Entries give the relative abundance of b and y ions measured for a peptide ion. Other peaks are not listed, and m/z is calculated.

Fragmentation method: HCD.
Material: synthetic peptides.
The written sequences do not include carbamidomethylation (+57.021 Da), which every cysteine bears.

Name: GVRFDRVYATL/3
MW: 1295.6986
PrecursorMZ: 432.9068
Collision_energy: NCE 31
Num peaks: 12
132.102 81 y1
157.097 6 b2
233.150 15 y2
313.198 7 b3
366.201 57 b6++
415.735 21 b7++
497.267 100 b8++
532.785 89 b9++
575.294 34 b5
583.309 49 b10++
993.526 5 b8
1064.564 3 b9

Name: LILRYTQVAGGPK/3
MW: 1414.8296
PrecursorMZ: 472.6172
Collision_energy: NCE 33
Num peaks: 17
147.113 7 y1
227.175 8 b2
244.166 10 y2
301.187 5 y3
358.208 9 y4
379.214 1 y8++
429.246 17 y5
496.361 1 b4
528.314 10 y6
538.796 5 y10++
595.338 100 y11++
651.880 30 y12++
656.373 3 y7
757.420 2 y8
760.472 2 b6
888.530 5 b7
920.484 2 y9

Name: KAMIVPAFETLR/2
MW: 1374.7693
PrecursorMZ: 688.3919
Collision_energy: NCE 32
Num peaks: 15
175.119 9 y1
200.139 8 b2
331.180 8 b3
389.251 3 y3
417.229 2 y7++
444.264 12 b4
466.764 2 y8++
543.332 16 b5
665.362 2 y5
736.399 3 y6
833.452 100 y7
932.520 34 y8
1045.604 15 y9
1176.645 18 y10
1247.682 16 y11

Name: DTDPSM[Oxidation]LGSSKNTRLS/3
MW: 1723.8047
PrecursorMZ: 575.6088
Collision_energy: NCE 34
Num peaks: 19
106.050 20 y1
217.082 68 b2
219.134 2 y2
375.235 3 y3
403.230 3 y7++
446.746 3 y8++
475.257 11 y9++
476.283 16 y4
531.799 18 y10++
590.326 22 y5
605.316 17 y11++
648.832 32 y12++
697.359 100 y13++
718.421 5 y6
754.872 20 y14++
805.453 10 y7
892.485 9 y8
949.506 32 y9
1062.590 12 y10

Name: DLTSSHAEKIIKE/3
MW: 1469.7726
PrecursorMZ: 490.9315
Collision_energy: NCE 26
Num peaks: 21
148.060 3 y1
229.118 14 b2
276.155 5 y2
315.713 1 y5++
330.166 2 b3
389.239 2 y3
415.753 1 y7++
484.282 3 y8++
502.324 1 y4
527.798 6 y9++
541.777 1 b10++
571.314 20 y10++
598.320 1 b11++
621.838 100 y11++
630.419 1 y5
662.367 1 b12++
678.380 1 y12++
759.461 1 y6
830.498 1 y7
841.369 1 b8
1054.589 1 y9

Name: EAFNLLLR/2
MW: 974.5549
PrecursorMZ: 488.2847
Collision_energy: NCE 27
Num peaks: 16
175.119 33 y1
201.087 25 b2
257.689 1 y4++
288.203 80 y2
314.711 2 y5++
348.155 3 b3
388.245 13 y6++
401.287 100 y3
423.763 1 y7++
462.198 1 b4
514.371 66 y4
575.282 2 b5
628.414 81 y5
688.366 1 b6
775.482 60 y6
846.520 6 y7

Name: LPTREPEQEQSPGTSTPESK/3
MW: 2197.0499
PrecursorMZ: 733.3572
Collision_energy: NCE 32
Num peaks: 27
147.113 7 y1
211.144 5 b2
234.145 24 y2
412.219 3 b7++
452.225 50 y9++
460.240 60 y4
468.293 4 b4
476.248 14 b8++
495.741 8 y10++
540.770 22 b9++
561.288 8 y5
597.336 12 b5
604.799 13 b10++
648.315 22 b11++
648.320 22 y6
749.368 13 y7
806.389 28 y8
823.431 24 b7
903.442 100 y9
951.489 14 b8
990.474 29 y10
994.464 6 y18++
1080.532 21 b9
1118.532 4 y11
1208.591 9 b10
1247.575 4 y12
1295.623 13 b11

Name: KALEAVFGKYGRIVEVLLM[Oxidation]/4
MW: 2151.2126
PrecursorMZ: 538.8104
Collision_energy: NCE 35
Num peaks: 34
166.053 100 y1
200.139 2 b2
257.155 1 b5++
279.137 19 y2
306.689 1 b6++
313.223 2 b3
380.224 1 b7++
392.221 1 y3
440.919 1 b12+++
442.266 2 b4
465.267 1 y12+++
478.614 1 b13+++
511.636 1 b14+++
513.303 6 b5
523.307 8 y9++
554.313 1 b10++
554.651 14 b15+++
587.673 13 b16+++
612.372 8 b6
625.368 3 b17+++
660.875 1 b12++
663.063 1 b18+++
675.380 1 y18+++
717.417 1 b13++
719.401 1 y6
759.440 2 b7
766.951 2 b14++
816.461 1 b8
831.472 19 b15++
832.485 8 y7
881.007 26 b16++
937.549 12 b17++
944.556 1 b9
1107.620 1 b10